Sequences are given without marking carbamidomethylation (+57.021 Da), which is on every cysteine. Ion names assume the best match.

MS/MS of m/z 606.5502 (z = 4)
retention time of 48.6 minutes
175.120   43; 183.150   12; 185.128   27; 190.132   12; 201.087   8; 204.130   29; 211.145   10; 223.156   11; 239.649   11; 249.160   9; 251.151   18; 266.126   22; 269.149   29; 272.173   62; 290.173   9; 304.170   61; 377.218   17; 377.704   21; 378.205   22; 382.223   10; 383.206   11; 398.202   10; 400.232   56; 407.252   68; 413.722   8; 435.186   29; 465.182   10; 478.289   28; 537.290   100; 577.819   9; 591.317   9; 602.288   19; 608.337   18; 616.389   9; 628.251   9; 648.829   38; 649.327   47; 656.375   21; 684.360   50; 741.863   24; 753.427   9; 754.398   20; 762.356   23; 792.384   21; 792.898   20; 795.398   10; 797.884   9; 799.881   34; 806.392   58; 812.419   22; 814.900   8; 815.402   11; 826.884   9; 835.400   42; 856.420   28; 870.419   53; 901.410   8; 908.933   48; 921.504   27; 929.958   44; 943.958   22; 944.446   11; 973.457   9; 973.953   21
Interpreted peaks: 537.290 is y4, 407.252 is b3, 272.173 is y2, 304.170 is b5^2, 806.392 is b13^2, 400.232 is y3, 870.419 is b14^2, 684.360 is y5, 908.933 is y14^2, 649.327 is b11^2 iso1, 175.120 is y1, 835.400 is y13^2, 648.829 is b11^2, 799.881 is y12^2, 204.130 is b3^2, 269.149 is y4^2, 478.289 is b4, 741.863 is b12^2, 943.958 is b15^2, 812.419 is y6, 266.126 is int HQ, 973.953 is y15^2 iso1, 377.704 is b6^2, 754.398 is b6, 251.151 is int LH, 239.649 is b4^2, 223.156 is int LH-CO, 383.206 is y3-NH3, 398.202 is y6-NH3^2, 795.398 is y6-NH3, 382.223 is y3-H2O, 973.457 is y15^2, 591.317 is b10^2, 826.884 is y13-NH3^2, 797.884 is b13-NH3^2, 201.087 is int AE
Interpretation: RLHAEFAAERDWEQFHQPR
Confidence: almost certain, 99%
Other contenders: none
Mods: none
Matched intensity: 71%
Backbone bonds with an ion: 14 of 18
Protein: dCTP pyrophosphatase 1 (DCTPP1, Q9H773)
Observed mass: 2422.172 Da
Residues whose order the peaks leave open: R1-H3, A8-R10

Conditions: The biological source of the sample is Homo sapiens. The sample: material: cultured colon cancer cells; method: Q Exactive LC-MS/MS. Cleavage enzyme: trypsin. The method of fragmentation was HCD.